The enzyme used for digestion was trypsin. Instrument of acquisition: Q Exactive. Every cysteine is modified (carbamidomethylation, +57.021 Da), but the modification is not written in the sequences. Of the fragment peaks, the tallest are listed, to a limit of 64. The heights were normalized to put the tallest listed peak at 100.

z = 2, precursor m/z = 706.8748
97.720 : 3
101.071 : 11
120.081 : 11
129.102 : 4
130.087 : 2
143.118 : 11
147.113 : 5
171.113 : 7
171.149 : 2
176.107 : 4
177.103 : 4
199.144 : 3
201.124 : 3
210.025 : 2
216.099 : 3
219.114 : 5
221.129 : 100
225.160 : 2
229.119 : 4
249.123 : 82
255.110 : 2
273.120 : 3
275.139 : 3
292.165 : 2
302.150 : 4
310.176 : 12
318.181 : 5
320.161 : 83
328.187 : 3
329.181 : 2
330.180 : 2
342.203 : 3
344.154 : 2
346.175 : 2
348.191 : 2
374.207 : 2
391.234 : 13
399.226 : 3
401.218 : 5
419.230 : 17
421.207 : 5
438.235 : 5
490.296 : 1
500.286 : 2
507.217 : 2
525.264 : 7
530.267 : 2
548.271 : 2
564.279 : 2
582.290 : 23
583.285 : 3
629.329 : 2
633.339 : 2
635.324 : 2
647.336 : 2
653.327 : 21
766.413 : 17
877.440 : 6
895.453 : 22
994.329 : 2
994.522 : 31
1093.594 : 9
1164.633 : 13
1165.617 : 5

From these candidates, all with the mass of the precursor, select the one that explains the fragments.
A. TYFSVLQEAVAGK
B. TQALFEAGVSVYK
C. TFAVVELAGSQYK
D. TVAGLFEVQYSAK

TFAVVELAGSQYK (C).

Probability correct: 99%
Assignments:
m/z 101.071: Q immonium
m/z 120.081: F immonium
m/z 129.102: y1-H2O
m/z 130.087: y1-NH3
m/z 143.118: internal AV-CO
m/z 147.113: y1
m/z 171.113: internal AV
m/z 171.149: internal VV-CO
m/z 199.144: internal VV
m/z 201.124: internal VE-CO
m/z 216.099: internal SQ
m/z 219.114: internal FA
m/z 221.129: a2
m/z 229.119: internal VE
m/z 249.123: b2
m/z 255.110: internal GSQ-H2O
m/z 273.120: internal GSQ
m/z 292.165: a3
m/z 302.150: b3-H2O
m/z 310.176: y2
m/z 318.181: internal FAV
m/z 320.161: b3
m/z 328.187: internal VVE
m/z 329.181: internal LAGS
m/z 342.203: internal VEL
m/z 391.234: a4
m/z 399.226: internal AVVE
m/z 401.218: b4-H2O
m/z 419.230: b4
m/z 421.207: y3-NH3
m/z 438.235: y3
m/z 500.286: b5-H2O
m/z 525.264: y4
m/z 564.279: y5-H2O
m/z 582.290: y5
m/z 629.329: b6-H2O
m/z 647.336: b6
m/z 653.327: y6
m/z 766.413: y7
m/z 877.440: y8-H2O
m/z 895.453: y8
m/z 994.522: y9
m/z 1093.594: y10
m/z 1164.633: y11